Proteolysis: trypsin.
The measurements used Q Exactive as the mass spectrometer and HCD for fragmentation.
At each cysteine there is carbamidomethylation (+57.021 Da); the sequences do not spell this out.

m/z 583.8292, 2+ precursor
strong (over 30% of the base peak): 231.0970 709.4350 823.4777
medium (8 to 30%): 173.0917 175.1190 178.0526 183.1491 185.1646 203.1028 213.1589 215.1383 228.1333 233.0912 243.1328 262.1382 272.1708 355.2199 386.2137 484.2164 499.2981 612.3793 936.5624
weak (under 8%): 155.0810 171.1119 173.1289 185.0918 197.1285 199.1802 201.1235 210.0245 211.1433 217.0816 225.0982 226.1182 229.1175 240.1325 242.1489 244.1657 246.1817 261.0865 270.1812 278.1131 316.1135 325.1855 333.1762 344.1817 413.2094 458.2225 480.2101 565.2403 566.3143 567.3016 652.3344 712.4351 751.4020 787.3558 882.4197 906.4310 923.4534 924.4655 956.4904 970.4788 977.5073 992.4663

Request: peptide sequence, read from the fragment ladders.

The neutral mass calculated from the precursor m/z 583.8292 and charge 2+ is 1165.644 Da.

y ions in order from the C-terminus, measured from water plus a proton (19.018):
y1 175.1190: +156.1012 = R
y2 272.1708: +97.0518 = P
y3 386.2137: +114.0429 = N
y4 499.2981: +113.0844 = L/I
y5 612.3793: +113.0812 = L/I
y6 709.4350: +97.0557 = P
y7 823.4777: +114.0427 = N
y8 936.5624: +113.0847 = L/I
The whole peptide (MH+) lies 230.09 above the last y ion, matching a gap that fits E + T (order open)

The b ladder begins at 1.007 (a proton) and is read from the N-terminus:
b2 231.0970: +230.0897 = a gap that fits E + T, or M + V (order open)
b3 344.1817: +113.0847 = L/I
b4 458.2225: +114.0408 = N

These steps get as far as <230.0897>LNPLLNPR, leaving the gaps open. Leu and Ile weigh the same, so both are written L.

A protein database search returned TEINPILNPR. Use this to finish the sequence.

230.0897 = TE (calculated 230.090)
Total: 1165.646 Da calculated, 1165.644 Da from the precursor.

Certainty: 0.99
Annotation: y1 = 175.1190, internal-PI-CO = 183.1491, a2 = 203.1028, internal-PI = 211.1433, internal-EI-CO = 215.1383, internal-IN = 228.1333, b2 = 231.0970, internal-EI = 243.1328, y2 = 272.1708, internal-INP = 325.1855, b3 = 344.1817, y6++ = 355.2199, y3 = 386.2137, b4 = 458.2225, y4 = 499.2981, y5 = 612.3793, y6 = 709.4350, y7 = 823.4777, y8 = 936.5624